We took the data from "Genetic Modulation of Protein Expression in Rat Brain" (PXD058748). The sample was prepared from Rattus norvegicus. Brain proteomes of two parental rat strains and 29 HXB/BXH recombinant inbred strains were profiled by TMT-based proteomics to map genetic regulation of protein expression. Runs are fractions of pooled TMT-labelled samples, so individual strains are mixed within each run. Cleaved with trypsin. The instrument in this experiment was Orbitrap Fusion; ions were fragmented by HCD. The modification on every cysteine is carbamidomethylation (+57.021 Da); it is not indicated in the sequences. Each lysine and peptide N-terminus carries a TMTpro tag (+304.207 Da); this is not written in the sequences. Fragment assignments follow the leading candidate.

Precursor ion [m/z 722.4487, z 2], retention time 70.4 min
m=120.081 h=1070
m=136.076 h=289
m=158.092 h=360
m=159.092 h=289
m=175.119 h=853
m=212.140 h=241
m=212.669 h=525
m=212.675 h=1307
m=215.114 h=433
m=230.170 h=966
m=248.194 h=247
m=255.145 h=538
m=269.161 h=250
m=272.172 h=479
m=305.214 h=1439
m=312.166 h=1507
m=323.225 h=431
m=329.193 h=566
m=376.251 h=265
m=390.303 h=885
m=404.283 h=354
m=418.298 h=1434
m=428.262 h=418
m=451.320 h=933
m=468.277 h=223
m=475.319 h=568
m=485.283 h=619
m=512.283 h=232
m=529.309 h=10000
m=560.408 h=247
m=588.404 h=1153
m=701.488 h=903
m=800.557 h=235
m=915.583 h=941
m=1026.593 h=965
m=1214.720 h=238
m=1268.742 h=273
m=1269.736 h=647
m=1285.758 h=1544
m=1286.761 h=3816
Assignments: 158.092 is y1-17 | 175.119 is y1 | 255.145 is y2-17 | 272.172 is y2 | 305.214 is intact tag | 312.166 is y3-17 | 329.193 is y3 | 390.303 is a1 | 418.298 is b1 | 428.262 is y4 | 475.319 is b2 | 512.283 is y5-17 | 529.309 is y5 | 560.408 is a3 | 588.404 is b3 | 701.488 is b4 | 800.557 is b5 | 915.583 is b6 | 1026.593 is y10
Best match: LGLLVDTVGPR, almost certain
Modified residues: only the fixed ones
Molecular formula: C59[13C]7H115N15[15N]2O18
Monoisotopic mass: 1442.8782 Da
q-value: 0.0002
Measured neutral mass: 1442.883 Da